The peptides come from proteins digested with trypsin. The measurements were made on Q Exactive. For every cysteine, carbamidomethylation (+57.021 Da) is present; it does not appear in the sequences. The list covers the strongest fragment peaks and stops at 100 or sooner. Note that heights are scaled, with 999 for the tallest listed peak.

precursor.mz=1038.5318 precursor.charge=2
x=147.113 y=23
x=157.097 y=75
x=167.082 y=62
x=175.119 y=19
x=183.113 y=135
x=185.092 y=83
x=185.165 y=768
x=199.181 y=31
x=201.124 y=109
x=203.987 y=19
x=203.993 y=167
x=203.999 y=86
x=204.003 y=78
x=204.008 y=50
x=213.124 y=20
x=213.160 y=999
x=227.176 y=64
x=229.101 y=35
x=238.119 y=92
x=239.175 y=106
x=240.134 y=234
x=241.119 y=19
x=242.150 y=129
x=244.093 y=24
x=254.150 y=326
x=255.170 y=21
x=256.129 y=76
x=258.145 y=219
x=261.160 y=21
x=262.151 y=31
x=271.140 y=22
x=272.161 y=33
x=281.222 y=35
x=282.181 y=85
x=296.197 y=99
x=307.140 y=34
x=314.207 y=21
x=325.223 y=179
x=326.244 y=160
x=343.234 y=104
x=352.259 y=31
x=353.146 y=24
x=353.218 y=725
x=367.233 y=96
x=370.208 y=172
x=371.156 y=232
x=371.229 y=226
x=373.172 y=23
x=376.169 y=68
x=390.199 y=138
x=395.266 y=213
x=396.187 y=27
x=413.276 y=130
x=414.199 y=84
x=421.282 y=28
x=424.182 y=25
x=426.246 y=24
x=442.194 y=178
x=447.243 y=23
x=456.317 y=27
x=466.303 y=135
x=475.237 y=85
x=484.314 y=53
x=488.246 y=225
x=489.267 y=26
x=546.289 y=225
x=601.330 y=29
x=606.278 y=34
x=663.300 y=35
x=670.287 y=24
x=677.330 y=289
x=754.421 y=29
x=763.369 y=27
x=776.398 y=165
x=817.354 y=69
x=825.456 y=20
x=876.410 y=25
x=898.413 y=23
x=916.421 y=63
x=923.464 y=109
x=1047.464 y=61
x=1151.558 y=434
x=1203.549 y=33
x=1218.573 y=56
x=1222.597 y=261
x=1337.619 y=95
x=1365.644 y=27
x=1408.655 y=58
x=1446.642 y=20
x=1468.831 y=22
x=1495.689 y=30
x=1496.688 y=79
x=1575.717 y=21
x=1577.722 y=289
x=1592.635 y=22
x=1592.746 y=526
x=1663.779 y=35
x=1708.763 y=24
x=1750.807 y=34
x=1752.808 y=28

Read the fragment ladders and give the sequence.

For the precursor at m/z 1038.5318 in charge state 2+, the neutral mass is 2075.049 Da.

The y ions, taken from the C-terminus, build up from water plus a proton (19.018):
y1 147.113: +128.095 = K
y3 390.199: +243.086 = a gap, perhaps D + Q, or E + N, or G + W
y4 489.267: +99.068 = V
y5 546.289: +57.022 = G
y6 677.330: +131.041 = M
y7 776.398: +99.068 = V
y8 923.464: +147.066 = F
y10 1151.558: +228.094 = a gap, perhaps D + L/I, or E + V, or M + P, or N + N
y11 1222.597: +71.039 = A
y12 1337.619: +115.022 = D
y13 1408.655: +71.036 = A
y14 1495.689: +87.034 = S
y15 1592.746: +97.057 = P
y16 1663.779: +71.033 = A
y17 1750.807: +87.028 = S
Delta (MH+ - last y): 325.25 = unidentified residues

b-ion ladder, read starting at the N-terminus, from a single proton (1.007):
b2 213.160: +212.153 = a gap, perhaps L/I + V
b3 326.244: +113.084 = L/I
b4 413.276: +87.032 = S
b5 484.314: +71.038 = A

That gives (212.153 Da)LSAPSADA(228.094 Da)FVMGV(243.086 Da)K; these steps do not settle the rest. Mass does not tell L from I, so L stands for either.

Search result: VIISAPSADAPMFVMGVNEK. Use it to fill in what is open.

212.153 = VI (calculated 212.152)
228.094 = PM (calculated 228.093)
243.086 = NE (calculated 243.086)
Calculated mass 2075.043 Da; observed 2075.049 Da.

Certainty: very strong, 99%
Peak assignments:
y_1 147.113
int GV 157.097
int PS-18 167.082
int IS-18 183.113
int PS 185.092
a_2 185.165
int II-28 199.181
int IS 201.124
b_2 213.160
int II 227.176
int PM 229.101
int SAP-18 238.119
int NE 244.093
int ISA-18 254.150
int SAP 256.129
y_2-18 258.145
int GVN 271.140
int ISA 272.161
int IIS-18 296.197
int IIS 314.207
b_3 326.244
int PSAD 371.156
y_3-17 373.172
int PMF 376.169
y_3 390.199
b_4-18 395.266
b_4 413.276
int PSADA 442.194
a_5 456.317
b_5-18 466.303
int PMFV 475.237
b_5 484.314
y_4 489.267
y_5 546.289
int PMFVM 606.278
int PMFVMG 663.300
y_6 677.330
y_7 776.398
y_8 923.464
y_10 1151.558
y_11 1222.597
y_12 1337.619
y_13 1408.655
y_14 1495.689
y_15-17 1575.717
y_15 1592.746
y_16 1663.779
y_17 1750.807